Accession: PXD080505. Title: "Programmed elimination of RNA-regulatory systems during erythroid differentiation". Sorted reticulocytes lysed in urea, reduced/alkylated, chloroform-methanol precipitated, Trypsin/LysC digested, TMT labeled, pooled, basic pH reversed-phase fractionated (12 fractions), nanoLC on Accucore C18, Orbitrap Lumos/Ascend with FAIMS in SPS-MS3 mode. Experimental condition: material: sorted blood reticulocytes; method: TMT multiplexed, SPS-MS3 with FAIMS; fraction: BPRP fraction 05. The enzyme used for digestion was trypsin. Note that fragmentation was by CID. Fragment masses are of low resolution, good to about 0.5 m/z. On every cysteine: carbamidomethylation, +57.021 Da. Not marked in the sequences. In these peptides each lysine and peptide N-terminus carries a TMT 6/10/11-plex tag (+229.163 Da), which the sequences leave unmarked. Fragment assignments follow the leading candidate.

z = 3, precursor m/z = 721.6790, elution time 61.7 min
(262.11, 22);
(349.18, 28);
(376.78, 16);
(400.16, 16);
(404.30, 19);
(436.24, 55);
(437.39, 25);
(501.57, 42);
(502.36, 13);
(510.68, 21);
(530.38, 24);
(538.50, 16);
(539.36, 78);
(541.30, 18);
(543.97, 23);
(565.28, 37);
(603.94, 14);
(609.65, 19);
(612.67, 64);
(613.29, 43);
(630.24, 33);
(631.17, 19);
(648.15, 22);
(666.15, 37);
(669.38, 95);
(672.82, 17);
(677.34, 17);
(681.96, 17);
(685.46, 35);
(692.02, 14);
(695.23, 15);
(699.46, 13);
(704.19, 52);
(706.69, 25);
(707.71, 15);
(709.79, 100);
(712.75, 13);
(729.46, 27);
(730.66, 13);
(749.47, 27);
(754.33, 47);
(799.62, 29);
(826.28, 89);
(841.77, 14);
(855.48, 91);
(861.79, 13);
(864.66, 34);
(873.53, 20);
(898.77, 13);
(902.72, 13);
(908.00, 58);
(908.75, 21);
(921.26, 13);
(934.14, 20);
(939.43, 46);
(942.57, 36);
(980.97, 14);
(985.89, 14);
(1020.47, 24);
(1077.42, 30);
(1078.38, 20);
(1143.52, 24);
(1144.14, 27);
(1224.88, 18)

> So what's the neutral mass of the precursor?
That works out to 2162.015 Da: (m/z − 1.00728) × 3.

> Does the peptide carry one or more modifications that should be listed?
No reportable modification.

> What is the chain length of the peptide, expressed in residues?
A total of 18 residues.

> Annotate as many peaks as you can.
262.11 -> y2, 349.18 -> y3, 436.24 -> y4, 565.28 -> y5, 666.15 -> y6, 826.28 -> y7, 939.43 -> y8, 543.97 -> y9(2+), 1143.52 -> y10, 404.30 -> b2, 630.24 -> b4, 729.46 -> b5, 873.53 -> b7, 1020.47 -> b8, 1077.42 -> b9, 539.36 -> b9(2+), 612.67 -> b10(2+), 669.38 -> b11(2+), 749.47 -> b12(2+), 864.66 -> b14(2+), 908.00 -> b15(2+), 530.38 -> b9-H2O(2+), 603.94 -> b10-H2O(2+), 942.57 -> b16-H2O(2+), 855.48 -> b14-H2O(2+) or b7-H2O, 1078.38 -> b9 13C

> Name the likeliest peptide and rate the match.
SSPEVGSFGFLCTESSSR (0.99)

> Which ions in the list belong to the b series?
b2, b4, b5, b7, b8, b9, b10, b11, b12, b14 and b15.

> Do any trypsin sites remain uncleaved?
Zero missed sites.